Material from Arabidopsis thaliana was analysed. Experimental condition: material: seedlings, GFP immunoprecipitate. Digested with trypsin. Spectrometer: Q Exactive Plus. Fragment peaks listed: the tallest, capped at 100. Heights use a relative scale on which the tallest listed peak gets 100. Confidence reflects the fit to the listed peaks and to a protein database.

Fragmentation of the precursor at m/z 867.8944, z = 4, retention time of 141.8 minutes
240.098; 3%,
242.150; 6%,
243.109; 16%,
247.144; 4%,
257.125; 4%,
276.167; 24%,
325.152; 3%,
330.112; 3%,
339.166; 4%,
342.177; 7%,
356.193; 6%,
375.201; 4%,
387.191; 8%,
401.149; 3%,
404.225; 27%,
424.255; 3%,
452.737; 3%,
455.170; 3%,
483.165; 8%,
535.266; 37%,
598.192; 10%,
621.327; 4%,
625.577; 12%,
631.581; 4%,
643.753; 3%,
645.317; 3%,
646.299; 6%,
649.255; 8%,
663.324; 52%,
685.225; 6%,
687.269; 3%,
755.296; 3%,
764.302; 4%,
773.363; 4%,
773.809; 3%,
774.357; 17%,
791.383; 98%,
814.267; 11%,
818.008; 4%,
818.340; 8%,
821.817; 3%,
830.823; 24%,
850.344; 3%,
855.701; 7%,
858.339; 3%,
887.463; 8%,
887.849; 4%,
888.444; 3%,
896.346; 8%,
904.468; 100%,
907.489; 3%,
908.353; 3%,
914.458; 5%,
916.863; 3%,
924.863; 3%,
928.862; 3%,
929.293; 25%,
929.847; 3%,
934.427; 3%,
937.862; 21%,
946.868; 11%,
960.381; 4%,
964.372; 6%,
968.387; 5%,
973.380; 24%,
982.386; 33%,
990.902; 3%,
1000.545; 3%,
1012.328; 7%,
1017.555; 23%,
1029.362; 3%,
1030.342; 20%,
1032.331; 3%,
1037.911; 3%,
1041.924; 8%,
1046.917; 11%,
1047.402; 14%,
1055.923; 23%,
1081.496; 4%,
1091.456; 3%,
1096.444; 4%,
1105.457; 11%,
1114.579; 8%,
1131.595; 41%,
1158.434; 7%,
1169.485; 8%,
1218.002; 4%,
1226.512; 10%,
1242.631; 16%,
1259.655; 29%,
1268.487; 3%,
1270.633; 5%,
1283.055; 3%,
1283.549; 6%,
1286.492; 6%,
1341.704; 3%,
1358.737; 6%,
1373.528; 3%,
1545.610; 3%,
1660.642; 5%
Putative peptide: [Acetyl]-MDGHDSEDTKQSTADMTAFVQNLLQQMQTR (confidence 0.99)
Modified residues: acetylation on the N-terminus
Formula: C141H226N42O54S3
Calculated monoisotopic mass: 3467.5392 Da
Matched intensity: 86%
Backbone bonds with an ion: 24 of 29
Measured neutral mass: 3467.548 Da
Residues whose order the peaks leave open: M1-H4, T13-A14, T29-R30
Peak assignments:
242.150,internal LQ
243.109,internal QN
247.144,internal FV
257.125,internal QQ
276.167,y2
342.177,internal VQN
356.193,internal QNL
375.201,internal FVQ
387.191,y6-18^2+
404.225,y3
452.737,y7^2+
455.170,a4
483.165,b4
535.266,y4
598.192,b5
621.327,y10-18^2+
631.581,b17^3+
643.753,b11^2+
645.317,y5-18
646.299,y5-17
663.324,y5
685.225,b6
687.269,b12^2+
764.302,b14-18^2+
774.357,y6-17
791.383,y6
814.267,b7
818.008,b22^3+
818.340,b22^3+ isotope
821.817,b15-18^2+
830.823,b15^2+
855.701,b23^3+
896.346,b16^2+
904.468,y7
929.293,b8
937.862,b17-18^2+
946.868,b17^2+
973.380,b18-18^2+
982.386,b18^2+
1012.328,b9-18
1017.555,y8
1030.342,b9
1046.917,b19-18^2+
1047.402,b19-17^2+
1055.923,b19^2+
1096.444,b20-18^2+
1105.457,b20^2+
1131.595,y9
1158.434,b10
1169.485,b21^2+
1218.002,b22-17^2+
1226.512,b22^2+
1242.631,y10-17
1259.655,y10
1268.487,b11-18
1270.633,y22^2+
1283.055,b23^2+
1283.549,b23^2+ isotope
1286.492,b11
1341.704,y11-17
1373.528,b12
1545.610,b14
1660.642,b15